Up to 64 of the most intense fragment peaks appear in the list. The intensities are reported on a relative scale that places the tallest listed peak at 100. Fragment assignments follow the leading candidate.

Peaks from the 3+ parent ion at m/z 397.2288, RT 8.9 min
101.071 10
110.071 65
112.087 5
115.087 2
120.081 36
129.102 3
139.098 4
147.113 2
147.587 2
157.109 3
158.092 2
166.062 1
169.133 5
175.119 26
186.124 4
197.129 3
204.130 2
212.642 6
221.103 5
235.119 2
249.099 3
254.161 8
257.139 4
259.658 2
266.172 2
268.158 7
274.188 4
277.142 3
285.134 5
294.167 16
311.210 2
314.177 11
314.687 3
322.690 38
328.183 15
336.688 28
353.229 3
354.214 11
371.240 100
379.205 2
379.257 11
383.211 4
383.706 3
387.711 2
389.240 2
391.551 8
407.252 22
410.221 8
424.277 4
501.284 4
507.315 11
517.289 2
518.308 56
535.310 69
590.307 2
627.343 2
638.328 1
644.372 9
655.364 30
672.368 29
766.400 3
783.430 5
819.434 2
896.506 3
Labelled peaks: y1 = 175.119, y2 = 274.188, y3 = 371.240, y3++ = 186.124, y4 = 518.308, y4++ = 259.658, y5 = 655.364, y5++ = 328.183, y6 = 783.430, y7 = 896.506, y8++ = 517.289, b2 = 294.167, b2++ = 147.587, b3 = 407.252, b3++ = 204.130, b4 = 535.310, b4++ = 268.158, b5 = 672.368, b5++ = 336.688, b6 = 819.434, b6++ = 410.221, y1-H2O = 157.109, y1-NH3 = 158.092, y3-H2O = 353.229, y3-NH3 = 354.214, y4-NH3 = 501.284, y6-NH3 = 766.400, y6-NH3++ = 383.706, b2-NH3 = 277.142, b3-H2O = 389.240, a2 = 266.172, a3 = 379.257, a4 = 507.315, a5 = 644.372, precursor-NH3+++ = 391.551, int(PV-CO) = 169.133, int(PV) = 197.129, int(HF-CO) = 257.139, int(HF) = 285.134, int(HIQ) = 379.205, immonium Q = 101.071, immonium H = 110.071, immonium R-NH3 = 112.087, immonium F = 120.081
Putative peptide: RHIQHFPVR
Assignment confidence: secure, 99%
PTMs: none
Formula: C54H84N20O11
Precursor mass error: +1.4 ppm
Matched intensity: 86%
Cleavages seen: 8 of 8
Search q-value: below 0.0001
Protein: Ribonuclease G (Amuc_0541, B2UP09)
Residues: 267-275
Observed mass: 1188.665 Da
Residues the ladder does not order: none

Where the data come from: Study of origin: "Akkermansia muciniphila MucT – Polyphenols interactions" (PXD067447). Sample species: Akkermansia muciniphila ATCC BAA-835. Conditions of this sample: strain: MucT (ATCC BAA-835); material: cells; medium: basal medium; treatment: vehicle control; time: 12 h. Proteolysis was carried out with trypsin. The instrument was Orbitrap Exploris 480, and the fragmentation method was HCD.